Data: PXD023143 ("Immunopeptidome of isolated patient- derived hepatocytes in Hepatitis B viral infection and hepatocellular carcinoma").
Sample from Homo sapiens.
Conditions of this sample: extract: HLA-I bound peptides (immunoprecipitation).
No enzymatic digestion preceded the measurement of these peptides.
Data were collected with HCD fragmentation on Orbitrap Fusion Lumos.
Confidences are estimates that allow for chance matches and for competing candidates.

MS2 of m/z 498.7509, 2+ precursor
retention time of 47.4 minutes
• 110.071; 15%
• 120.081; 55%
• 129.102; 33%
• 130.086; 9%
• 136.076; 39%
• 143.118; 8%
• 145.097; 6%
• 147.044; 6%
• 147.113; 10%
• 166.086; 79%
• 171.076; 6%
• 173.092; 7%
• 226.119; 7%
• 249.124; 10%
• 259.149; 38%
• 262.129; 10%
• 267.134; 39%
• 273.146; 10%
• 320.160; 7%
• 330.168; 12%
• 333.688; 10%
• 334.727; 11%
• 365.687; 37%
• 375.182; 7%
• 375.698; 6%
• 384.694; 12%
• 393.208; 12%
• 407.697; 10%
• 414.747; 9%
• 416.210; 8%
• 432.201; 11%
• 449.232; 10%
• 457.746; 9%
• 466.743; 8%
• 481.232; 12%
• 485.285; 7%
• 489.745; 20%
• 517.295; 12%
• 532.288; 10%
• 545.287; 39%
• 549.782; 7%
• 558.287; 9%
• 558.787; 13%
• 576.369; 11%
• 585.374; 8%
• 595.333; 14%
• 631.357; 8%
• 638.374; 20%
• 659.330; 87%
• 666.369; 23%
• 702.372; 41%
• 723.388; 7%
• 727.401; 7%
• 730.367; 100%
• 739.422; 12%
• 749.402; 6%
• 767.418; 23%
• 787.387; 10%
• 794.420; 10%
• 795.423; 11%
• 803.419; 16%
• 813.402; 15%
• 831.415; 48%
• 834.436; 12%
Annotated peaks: y1 +F (166.086) | y2 +T (267.134) | b3 +RAM[Oxidation] (375.182) | b4 +G (432.201) | b5 +I (545.287) | b5 2+ (273.146) | b6 +N (659.330) | b6 2+ (330.168) | b7 +A (730.367) | b7 2+ (365.687) | b8 +T (831.415) | b8 2+ (416.210) | y2-H2O (249.124) | y3-H2O (320.160) | b6-CH4SO (595.333) | b7-CH4SO (666.369) | b8-CH4SO (767.418) | b8-H2O (813.402) | b8-NH3 2+ (407.697) | a5 (517.295) | a7 (702.372) | a8 (803.419) | prec-H2O 2+ (489.745) | AT-CO internal (145.097) | AT internal (173.092) | imm F (120.081)
Proposed sequence: RAM[Oxidation]GINATF
Estimated confidence: 99%
Alternatives: n/a
Mods: oxidation on M3
Theoretical neutral mass: 995.4859 Da
Precursor mass error: +1.4 ppm
Share of listed intensity explained: 62%
Bond coverage: 6 of 8
Order not fixed by the main ion series: R1-M3